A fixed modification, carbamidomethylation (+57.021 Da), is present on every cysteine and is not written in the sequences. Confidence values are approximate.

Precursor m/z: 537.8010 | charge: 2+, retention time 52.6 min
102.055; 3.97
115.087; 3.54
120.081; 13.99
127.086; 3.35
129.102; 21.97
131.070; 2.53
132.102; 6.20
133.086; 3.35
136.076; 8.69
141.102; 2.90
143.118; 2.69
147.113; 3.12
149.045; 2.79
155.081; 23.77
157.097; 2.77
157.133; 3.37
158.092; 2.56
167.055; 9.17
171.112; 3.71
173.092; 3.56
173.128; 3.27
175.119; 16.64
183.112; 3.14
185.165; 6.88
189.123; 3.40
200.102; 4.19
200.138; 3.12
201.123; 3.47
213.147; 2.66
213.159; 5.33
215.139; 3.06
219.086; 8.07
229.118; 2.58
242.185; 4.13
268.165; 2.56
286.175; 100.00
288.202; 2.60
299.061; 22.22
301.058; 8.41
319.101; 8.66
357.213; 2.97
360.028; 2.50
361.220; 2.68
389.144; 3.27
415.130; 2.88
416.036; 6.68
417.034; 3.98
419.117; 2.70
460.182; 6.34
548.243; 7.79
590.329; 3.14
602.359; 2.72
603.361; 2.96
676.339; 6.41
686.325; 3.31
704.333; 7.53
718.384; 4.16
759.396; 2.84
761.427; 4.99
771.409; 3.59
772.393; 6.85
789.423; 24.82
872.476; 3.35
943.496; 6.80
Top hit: LKAQYGGAPGL (prob. 99%)
Molecular formula: C49H79N13O14
Calculated monoisotopic mass: 1073.5869 Da
Precursor mass error: +0.5 ppm
Matched intensity: 39%
Protein: Carbonic anhydrase 2 (Ca2, A0A2B4RR53)
Species: Stylophora pistillata
Neutral mass: 1073.587 Da
Peptide ends: one end was not made by the enzyme
Annotation: y1 (132.102) | immonium Y (136.076) | y2-H2O (171.112) | y2 (189.123) | b2 (242.185) | y3-H2O (268.165) | y3 (286.175) | y4 (357.213) | b7 (718.384) | a8 (761.427) | b8-H2O (771.409) | b8-NH3 (772.393) | b8 (789.423) | b10 (943.496)

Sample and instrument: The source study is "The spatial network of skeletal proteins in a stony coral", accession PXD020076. The biological source of the sample is Stylophora pistillata. Experimental condition: material: skeleton (cleaned skeletal powder); treatment: BS3 cross-linking; extract: EDTA-insoluble skeletal organic matrix. Proteins were digested with trypsin. Instrument = Q Exactive HF.